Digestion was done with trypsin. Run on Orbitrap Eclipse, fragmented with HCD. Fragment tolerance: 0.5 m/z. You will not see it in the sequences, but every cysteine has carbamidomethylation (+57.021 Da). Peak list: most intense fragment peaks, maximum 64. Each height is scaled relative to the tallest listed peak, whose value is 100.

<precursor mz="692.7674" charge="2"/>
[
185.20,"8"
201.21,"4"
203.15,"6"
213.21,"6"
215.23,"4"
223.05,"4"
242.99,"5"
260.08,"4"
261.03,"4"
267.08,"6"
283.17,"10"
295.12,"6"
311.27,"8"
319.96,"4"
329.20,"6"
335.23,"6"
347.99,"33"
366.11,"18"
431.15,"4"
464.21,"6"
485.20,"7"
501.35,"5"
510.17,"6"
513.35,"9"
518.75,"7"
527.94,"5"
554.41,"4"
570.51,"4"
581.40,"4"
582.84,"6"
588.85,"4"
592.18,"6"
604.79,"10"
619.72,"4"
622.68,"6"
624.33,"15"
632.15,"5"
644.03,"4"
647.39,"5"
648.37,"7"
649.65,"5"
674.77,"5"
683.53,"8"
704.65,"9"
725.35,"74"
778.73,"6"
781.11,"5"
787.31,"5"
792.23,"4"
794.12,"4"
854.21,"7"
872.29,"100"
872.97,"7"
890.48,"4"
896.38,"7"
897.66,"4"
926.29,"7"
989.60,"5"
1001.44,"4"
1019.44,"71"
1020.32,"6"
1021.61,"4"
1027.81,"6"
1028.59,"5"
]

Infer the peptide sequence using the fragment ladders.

The precursor ion (m/z 692.7674, charge 2+) has a neutral mass of 1383.520 Da.

We read the y series from the C-terminus, starting from water plus a proton (19.018):
y2 335.23: +316.21 = a gap, perhaps C(+57.02) + R
y3 464.21: +128.98 = E
y4 624.33: +160.12 = C(+57.02)
y5 725.35: +101.02 = T
y6 872.29: +146.94 = F
y7 1019.44: +147.15 = F
Gap between the last y ion and the whole peptide (MH+): 365.09 = a gap of unknown composition

b series, N-terminal residue first, counted from a proton (1.007):
b2 203.15: +202.14 = a gap, perhaps A + M, or D + S, or T + T
b3 366.11: +162.96 = Y
b4 513.35: +147.24 = F

The steps fix [gap 202.14]YFFTCE[gap 316.21], where a mass stands for residues that they leave open.

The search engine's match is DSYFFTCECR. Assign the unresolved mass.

202.14: DS, 202.059 by calculation
316.21: C[Carbamidomethyl]R, 316.132 by calculation
The whole peptide comes to 1383.522 Da, against 1383.520 measured.

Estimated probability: 0.99
Annotation:
- b2-H2O, 185.20
- b2, 203.15
- y2, 335.23
- b3, 366.11
- y3, 464.21
- a4, 485.20
- b4, 513.35
- y4, 624.33
- y5, 725.35
- y6, 872.29
- y7-H2O, 1001.44
- y7, 1019.44
- y7 M+1, 1020.32